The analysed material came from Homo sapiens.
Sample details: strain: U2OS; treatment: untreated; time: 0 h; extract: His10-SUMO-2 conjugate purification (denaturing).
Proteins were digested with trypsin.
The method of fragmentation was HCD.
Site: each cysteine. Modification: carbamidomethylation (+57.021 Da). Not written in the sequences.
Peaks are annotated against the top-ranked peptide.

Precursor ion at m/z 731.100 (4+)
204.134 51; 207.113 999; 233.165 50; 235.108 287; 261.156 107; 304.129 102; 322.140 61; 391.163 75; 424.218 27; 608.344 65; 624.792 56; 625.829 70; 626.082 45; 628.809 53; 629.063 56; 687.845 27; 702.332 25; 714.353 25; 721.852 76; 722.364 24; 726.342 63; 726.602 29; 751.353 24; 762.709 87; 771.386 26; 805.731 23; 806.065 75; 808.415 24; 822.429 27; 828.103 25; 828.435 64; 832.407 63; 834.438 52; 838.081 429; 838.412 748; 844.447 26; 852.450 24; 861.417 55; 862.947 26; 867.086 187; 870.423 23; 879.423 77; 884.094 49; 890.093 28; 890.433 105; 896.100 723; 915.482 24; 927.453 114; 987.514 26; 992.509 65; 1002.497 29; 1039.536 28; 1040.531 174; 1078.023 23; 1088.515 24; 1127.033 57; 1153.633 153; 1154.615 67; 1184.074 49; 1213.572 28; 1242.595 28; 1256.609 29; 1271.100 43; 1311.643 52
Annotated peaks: 204.134 (y2 +GK), 261.156 (y3 +G), 424.218 (y4 +Y), 1039.536 (y9), 1311.643 (y12 +NSA), 721.852 (y13^2 +M), 771.386 (y14^2 +V), 762.709 (y20^3), 805.731 (y21^3 +E), 1256.609 (y22^2 +P), 838.081 (y22^3), 867.086 (y23^3 +S), 896.100 (y24^3 +S), 235.108 (b2 +SF), 322.140 (b3 +S), 1078.023 (y19-NH3^2), 304.129 (b3-H2O), 391.163 (b4-H2O), 207.113 (a2), 726.342 (prec-H2O^4), 726.602 (prec-NH3^4), 806.065 (y21^3 M+1), 838.412 (y22^3 M+1), 1040.531 (y9 M+1)
Match: SFSSPENFQRQAVMNSALRQMSYGGK selected as M+1
ID confidence: 0.75
Other candidates: SFSSPEN[Deamidated]FQRQAVMNSALRQMSYGGK 0.05; other 0.20
Protein match: RNA-binding protein 7 (RBM7, Q9Y580); Residues: 134-159